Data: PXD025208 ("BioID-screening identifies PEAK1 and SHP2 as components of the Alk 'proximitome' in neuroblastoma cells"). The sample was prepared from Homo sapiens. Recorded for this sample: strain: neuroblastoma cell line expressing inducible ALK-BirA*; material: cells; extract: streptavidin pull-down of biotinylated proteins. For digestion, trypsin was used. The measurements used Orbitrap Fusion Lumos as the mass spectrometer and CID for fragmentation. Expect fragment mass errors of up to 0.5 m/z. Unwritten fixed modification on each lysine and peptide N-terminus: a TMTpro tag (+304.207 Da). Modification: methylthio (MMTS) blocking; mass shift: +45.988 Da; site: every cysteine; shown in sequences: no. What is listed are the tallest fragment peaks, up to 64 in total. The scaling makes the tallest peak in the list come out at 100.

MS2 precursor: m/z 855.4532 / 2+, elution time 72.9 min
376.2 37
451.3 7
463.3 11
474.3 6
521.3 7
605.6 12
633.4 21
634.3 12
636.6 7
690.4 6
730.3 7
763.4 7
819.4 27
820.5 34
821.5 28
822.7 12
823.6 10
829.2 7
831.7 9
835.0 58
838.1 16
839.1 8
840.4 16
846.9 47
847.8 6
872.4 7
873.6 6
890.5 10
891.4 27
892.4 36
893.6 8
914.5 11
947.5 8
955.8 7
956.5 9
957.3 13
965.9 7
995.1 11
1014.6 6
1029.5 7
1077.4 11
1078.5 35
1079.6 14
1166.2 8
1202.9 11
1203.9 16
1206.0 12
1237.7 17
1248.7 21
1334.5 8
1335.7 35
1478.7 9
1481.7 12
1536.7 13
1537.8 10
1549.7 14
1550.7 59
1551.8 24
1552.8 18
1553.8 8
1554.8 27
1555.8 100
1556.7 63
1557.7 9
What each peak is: 474.3 = y3 +WLR, 763.4 = y6 +MSA, 820.5 = y7 +G, 891.4 = y8 +A, 1077.4 = y10 +GE, 1334.5 = y13 +SGL, 376.2 = b1 +A, 463.3 = b2 +S, 633.4 = b4 +GL, 690.4 = b5 +G, 819.4 = b6 +E, 890.5 = b7 +A, 947.5 = b8 +G, 1078.5 = b9 +M, 872.4 = b7-H2O, 1079.6 = b9+i
Possible sequences: {"ASGLGEAGMSAWLR": "near certain"}
Mods: only the fixed ones; Error: +1.6 ppm; Taxon: Homo sapiens; Precursor neutral mass: 1708.892 Da